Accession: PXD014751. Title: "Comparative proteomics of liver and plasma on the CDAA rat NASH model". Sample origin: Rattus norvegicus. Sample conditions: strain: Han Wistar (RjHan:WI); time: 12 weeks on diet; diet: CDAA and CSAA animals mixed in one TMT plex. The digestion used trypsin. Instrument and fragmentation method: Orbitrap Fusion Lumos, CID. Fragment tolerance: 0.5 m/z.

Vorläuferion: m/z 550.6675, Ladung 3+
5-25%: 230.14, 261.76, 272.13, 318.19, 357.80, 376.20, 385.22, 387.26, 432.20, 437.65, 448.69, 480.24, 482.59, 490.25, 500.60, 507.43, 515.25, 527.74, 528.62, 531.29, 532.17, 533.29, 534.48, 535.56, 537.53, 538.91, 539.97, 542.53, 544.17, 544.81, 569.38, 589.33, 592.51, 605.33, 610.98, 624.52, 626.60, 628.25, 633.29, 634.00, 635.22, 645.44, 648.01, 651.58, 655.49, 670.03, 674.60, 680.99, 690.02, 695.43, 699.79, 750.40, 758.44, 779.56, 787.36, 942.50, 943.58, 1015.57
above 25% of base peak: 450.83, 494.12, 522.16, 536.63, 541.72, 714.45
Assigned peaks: 261.76: y4(2+); 272.13: y2; 385.22: y3; 432.20: y7(2+); 450.83: b6(2+); 490.25: b2; 522.16: y4; 532.17: y9(2+); 544.81: precursor-18(3+); 569.38: b3-18; 624.52: b9-18(2+); 633.29: b9(2+); 690.02: b10(2+); 750.40: y6; 787.36: b5; 1015.57: b7
Leading candidate: [TMT6plex]-FLPSLLDLHLPR - 0.99
Modified residues: a TMT 6/10/11-plex tag on the N-terminus | Chemical formula: C76[13C]4H129N18[15N]O18 | Monoisotopic mass: 1648.9868 Da | Precursor mass error: -3.7 ppm | Intensity explained: 24% | Bonds covered: 8 of 11 | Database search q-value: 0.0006